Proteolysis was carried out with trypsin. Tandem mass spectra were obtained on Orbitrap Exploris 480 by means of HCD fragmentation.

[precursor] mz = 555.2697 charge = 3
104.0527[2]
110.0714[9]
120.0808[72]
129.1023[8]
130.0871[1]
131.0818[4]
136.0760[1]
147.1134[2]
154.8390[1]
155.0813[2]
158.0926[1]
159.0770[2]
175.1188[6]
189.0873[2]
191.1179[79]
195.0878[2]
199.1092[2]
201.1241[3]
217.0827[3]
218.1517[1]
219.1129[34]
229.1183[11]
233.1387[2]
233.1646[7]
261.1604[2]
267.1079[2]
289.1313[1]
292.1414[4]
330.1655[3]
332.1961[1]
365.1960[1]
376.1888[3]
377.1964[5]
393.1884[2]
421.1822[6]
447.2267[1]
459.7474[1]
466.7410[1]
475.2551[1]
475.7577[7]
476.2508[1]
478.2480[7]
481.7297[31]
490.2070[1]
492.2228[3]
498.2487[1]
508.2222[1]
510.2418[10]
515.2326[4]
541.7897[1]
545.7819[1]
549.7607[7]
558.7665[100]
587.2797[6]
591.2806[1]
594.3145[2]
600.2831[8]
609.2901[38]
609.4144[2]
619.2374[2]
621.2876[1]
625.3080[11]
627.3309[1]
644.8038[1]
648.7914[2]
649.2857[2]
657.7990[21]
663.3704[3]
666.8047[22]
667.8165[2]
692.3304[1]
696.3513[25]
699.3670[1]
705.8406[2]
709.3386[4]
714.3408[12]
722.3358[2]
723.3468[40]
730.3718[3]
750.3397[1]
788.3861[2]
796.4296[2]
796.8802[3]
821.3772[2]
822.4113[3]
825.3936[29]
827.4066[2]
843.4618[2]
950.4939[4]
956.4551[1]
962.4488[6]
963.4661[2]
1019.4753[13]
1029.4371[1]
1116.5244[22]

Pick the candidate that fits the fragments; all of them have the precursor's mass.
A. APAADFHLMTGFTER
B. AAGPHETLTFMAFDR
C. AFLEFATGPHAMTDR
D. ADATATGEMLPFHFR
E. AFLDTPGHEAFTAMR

Choice E (AFLDTPGHEAFTAMR). b and y ions with a match: 3 for A, 3 for B, 6 for C, 2 for D and 19 for E.

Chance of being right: 99%
Fragment matches: 558.7665 = y10^2 | 191.1179 = a2 | 120.0808 = immonium F | 723.3468 = y13^2 | 609.2901 = y11^2 | 219.1129 = b2 | 481.7297 = y8^2 | 825.3936 = y7 | 696.3513 = y6 | 1116.5244 = y10 | 666.8047 = y12^2 | 657.7990 = y12-18^2 | 1019.4753 = y9 | 714.3408 = y13-18^2 | 625.3080 = y5 | 229.1183 = internal LD | 510.2418 = y9^2 | 110.0714 = immonium H | 600.2831 = y11-18^2 | 233.1646 = internal FL-28 | 549.7607 = y10-18^2 | 478.2480 = y4 | 962.4488 = y8 | 175.1188 = y1 | 421.1822 = internal PGHE | 377.1964 = y3 | 292.1414 = internal PGH | 330.1655 = internal LDT | 492.2228 = internal PGHEA | 217.0827 = internal DT | 201.1241 = internal LD-28 | 376.1888 = internal FLD | 796.8802 = y14^2 | 393.1884 = internal TPGH | 189.0873 = internal DT-28 | 267.1079 = internal HE | 195.0878 = internal GH | 261.1604 = internal FL | 199.1092 = internal TP | 155.0813 = internal PG | 104.0527 = immonium M | 158.0926 = y1-17 | 289.1313 = y2-17 | 447.2267 = b4 | 332.1961 = b3